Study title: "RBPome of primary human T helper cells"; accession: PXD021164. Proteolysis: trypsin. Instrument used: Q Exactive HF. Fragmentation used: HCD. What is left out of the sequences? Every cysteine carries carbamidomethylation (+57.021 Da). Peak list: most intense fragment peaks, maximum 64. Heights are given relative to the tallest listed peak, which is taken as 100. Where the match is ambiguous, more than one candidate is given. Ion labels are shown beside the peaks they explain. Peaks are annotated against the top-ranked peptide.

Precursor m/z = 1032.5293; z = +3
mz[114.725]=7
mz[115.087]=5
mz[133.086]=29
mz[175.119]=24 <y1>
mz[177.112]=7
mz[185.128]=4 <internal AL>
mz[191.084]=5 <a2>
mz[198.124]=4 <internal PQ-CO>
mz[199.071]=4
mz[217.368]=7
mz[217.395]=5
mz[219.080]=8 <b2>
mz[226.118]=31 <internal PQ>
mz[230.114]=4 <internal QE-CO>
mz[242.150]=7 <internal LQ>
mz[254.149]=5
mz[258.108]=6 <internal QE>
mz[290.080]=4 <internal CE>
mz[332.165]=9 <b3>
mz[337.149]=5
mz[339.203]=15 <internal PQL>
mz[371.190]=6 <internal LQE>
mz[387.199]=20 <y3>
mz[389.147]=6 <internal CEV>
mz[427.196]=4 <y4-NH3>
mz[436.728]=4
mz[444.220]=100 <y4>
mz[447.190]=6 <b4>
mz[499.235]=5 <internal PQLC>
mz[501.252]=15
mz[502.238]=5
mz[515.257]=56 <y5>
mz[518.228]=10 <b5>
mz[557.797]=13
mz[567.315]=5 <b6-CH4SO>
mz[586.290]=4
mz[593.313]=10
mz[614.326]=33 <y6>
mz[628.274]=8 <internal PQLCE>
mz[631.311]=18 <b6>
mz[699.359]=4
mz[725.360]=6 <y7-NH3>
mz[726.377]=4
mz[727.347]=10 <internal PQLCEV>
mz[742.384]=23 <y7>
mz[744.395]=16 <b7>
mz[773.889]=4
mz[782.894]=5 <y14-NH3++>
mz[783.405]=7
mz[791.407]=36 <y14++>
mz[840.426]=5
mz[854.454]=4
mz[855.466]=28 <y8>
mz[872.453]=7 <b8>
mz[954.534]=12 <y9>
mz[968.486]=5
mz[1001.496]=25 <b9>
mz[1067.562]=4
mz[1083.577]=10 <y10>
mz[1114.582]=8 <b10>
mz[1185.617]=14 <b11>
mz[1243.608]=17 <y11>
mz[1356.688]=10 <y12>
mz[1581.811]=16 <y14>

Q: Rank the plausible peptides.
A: M(+15.99)ALDALLQEIALSEPQLCEVLQVAGPDR - 0.99

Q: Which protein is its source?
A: Zinc finger CCCH-type antiviral protein 1 (ZC3HAV1, Q7Z2W4), residues 21 to 48.